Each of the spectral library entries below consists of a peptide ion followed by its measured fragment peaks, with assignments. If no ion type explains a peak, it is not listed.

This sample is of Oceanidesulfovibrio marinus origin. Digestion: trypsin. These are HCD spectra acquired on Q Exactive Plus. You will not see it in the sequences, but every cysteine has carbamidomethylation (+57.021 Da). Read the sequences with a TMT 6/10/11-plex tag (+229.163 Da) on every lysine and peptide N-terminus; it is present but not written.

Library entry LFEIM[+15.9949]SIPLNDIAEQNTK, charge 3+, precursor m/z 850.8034
```
183.1491   246 <int. IP-CO>;
211.1438   203 <int. IP>;
230.1701   156 <cleaved tag>;
325.1864   273 <int. PLN>;
343.1608   120 <int. LND>;
376.2750   418 <y1>;
440.2134   1000 <int. PLND>;
477.3228   372 <y2>;
553.2977   170 <int. PLNDI>;
574.3375   76 <y3-NH3>;
591.3659   561 <y3>;
619.3643   296 <b3>;
624.3334   83 <int. PLNDIA>;
702.3975   157 <y4-NH3>;
719.4254   394 <y4>;
727.8912   81 <y11-NH3^2+>;
732.4487   479 <b4>;
736.4026   143 <y11^2+>;
848.4673   442 <y5>;
879.4838   185 <b5>;
919.5043   658 <y6>;
948.5065   335 <b6-H2O>;
966.5157   440 <b6>;
1015.6027   105 <b7-CH4SO>;
1032.5900   123 <y7>;
1051.6060   117 <a7>;
1061.5913   392 <b7-H2O>;
1079.6007   680 <b7>;
1261.6559   104 <y9>;
1454.7788   86 <y11-NH3>;
1471.7942   300 <y11>
```
How sure: very strong

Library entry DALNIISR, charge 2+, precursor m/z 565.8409
```
112.0870   116 <imm(R-NH3)>;
158.0921   159 <y1-NH3>;
175.1187   935 <y1>;
230.1698   1000 <cleaved tag>;
245.1238   231 <y2-NH3>;
345.1962   278 <b1>;
416.2326   116 <b2>;
556.8351   247 <precursor-H2O^2+>;
643.3605   615 <b4>;
756.4412   478 <b5>;
786.4842   295 <y7>;
869.5277   186 <b6>
```
How sure: very strong

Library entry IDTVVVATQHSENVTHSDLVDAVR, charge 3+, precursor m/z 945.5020
```
110.0716   567 <imm(H)>;
175.1189   458 <y1>;
230.1700   192 <cleaved tag>;
343.2536   182 <b1>;
345.2239   860 <y3>;
458.2808   426 <b2>;
460.2513   148 <y4>;
559.3245   150 <b3>;
647.3719   267 <b10^2+>;
658.3970   262 <b4>;
672.4040   377 <y6>;
690.8879   285 <b11^2+>;
746.4054   125 <b12-H2O^2+>;
755.4094   254 <b12^2+>;
757.4652   433 <b5>;
771.3820   181 <y14^2+>;
812.4302   382 <b13^2+>;
839.9073   254 <y15^2+>;
856.5349   302 <b6>;
861.9651   378 <b14^2+>;
874.4622   361 <y8>;
903.4848   178 <b15-H2O^2+>;
927.5734   243 <b7>;
939.4974   459 <precursor-H2O^3+>;
939.8300   1000 <precursor-NH3^3+>;
1011.5204   360 <y9>;
1082.0507   159 <b18^2+>;
1112.5684   563 <y10>;
1156.6771   188 <b9>;
1211.6367   149 <y11>;
1245.6370   186 <b21^2+>;
1325.6816   176 <y12>;
1454.7245   129 <y13>;
1541.7545   245 <y14>
```
How sure: very strong

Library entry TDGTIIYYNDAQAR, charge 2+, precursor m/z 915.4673
```
136.0755   79 <imm(Y)>;
175.1189   584 <y1>;
230.1699   539 <cleaved tag>;
246.1553   87 <y2>;
331.2169   186 <b1>;
445.2512   1000 <y4>;
446.2448   867 <b2>;
604.3148   193 <b4>;
717.3975   362 <b5>;
830.4842   293 <b6>;
837.3845   99 <y7>;
906.4562   146 <precursor-H2O^2+>;
993.5499   160 <b7>;
1000.4469   210 <y8>;
1113.5325   140 <y9>;
1384.6892   271 <y12>;
1385.6807   319 <b10>;
1499.7075   97 <y13>
```
How sure: very strong

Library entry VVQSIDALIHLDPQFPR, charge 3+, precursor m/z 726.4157
```
110.0716   474 <imm(H)>;
223.1554   79 <int. IH-CO>;
230.1702   59 <cleaved tag>;
251.1502   130 <int. IH>;
272.1719   58 <y2>;
316.1502   56 <int. SID>;
329.2384   68 <b1>;
366.1770   108 <int. HLD>;
428.3066   67 <b2>;
505.2646   240 <y8^2+>;
556.3656   109 <b3>;
643.3981   118 <b4>;
644.3513   1000 <y5>;
653.3908   96 <b10^2+>;
759.3785   128 <y6>;
767.4457   129 <b12^2+>;
871.5092   194 <b6>;
872.4657   140 <y7>;
942.5464   283 <b7>;
1009.5221   212 <y8>;
1055.6306   244 <b8>;
1122.6071   60 <y9>;
1168.7148   148 <b9>
```
How sure: very strong

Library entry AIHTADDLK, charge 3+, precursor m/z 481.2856
```
110.0715   915 <imm(H)>;
145.0969   158 <int. TA-CO>;
173.0918   148 <int. TA>;
230.1699   453 <cleaved tag>;
276.1784   888 <b3^2+>;
301.2072   218 <b1>;
317.6966   713 <b4-H2O^2+>;
326.7018   638 <b4^2+>;
353.2146   212 <b5-H2O^2+>;
362.2204   96 <b5^2+>;
376.2750   1000 <y1>;
386.2953   129 <a2>;
410.7286   242 <b6-H2O^2+>;
414.2907   805 <b2>;
419.7344   256 <b6^2+>;
468.2425   321 <b7-H2O^2+>;
475.2816   805 <precursor-H2O^3+>;
477.2477   370 <b7^2+>;
489.3589   700 <y2>;
523.3513   131 <a3>;
551.3492   353 <b3>;
604.3865   365 <y3>;
719.4128   567 <y4>;
790.4505   300 <y5>
```
How sure: very strong